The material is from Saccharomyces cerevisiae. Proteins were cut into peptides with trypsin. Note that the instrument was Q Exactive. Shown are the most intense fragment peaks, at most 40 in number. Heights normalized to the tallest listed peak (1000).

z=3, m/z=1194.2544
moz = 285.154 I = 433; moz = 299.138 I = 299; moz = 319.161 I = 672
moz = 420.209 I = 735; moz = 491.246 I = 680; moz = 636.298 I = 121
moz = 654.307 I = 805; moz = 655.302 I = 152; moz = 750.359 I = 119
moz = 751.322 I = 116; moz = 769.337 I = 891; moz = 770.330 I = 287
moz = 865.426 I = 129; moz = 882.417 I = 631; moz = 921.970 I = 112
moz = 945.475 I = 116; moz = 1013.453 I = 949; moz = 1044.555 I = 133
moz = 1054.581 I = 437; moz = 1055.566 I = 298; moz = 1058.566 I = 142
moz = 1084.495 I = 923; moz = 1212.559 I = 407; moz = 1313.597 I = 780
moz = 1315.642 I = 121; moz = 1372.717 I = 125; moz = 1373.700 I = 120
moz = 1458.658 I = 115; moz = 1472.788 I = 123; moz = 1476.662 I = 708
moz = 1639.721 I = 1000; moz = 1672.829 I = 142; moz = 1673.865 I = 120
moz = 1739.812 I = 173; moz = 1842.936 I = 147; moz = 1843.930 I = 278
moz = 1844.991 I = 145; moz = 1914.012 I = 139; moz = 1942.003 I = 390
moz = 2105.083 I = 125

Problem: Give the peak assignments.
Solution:
ion	m/z
y3	319.161
y4	420.209
y5	491.246
y6	654.307
y7	769.337
y8	882.417
y9	1013.453
y10	1084.495
y11	1212.559
y12	1313.597
y13	1476.662
y14	1639.721
b3	285.154
b10	1054.581
b16	1672.829
b17^2	865.426
b18	1842.936
b18^2	921.970
b19	1942.003
b20	2105.083
y6-H2O	636.298
y7-H2O	751.322
y13-H2O	1458.658
a19	1914.012
b18 isotope	1843.930

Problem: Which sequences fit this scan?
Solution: GLNWGGSLIRPEATGYGLVYYTQAMIDYATN(+0.98)GK (prob. 0.90)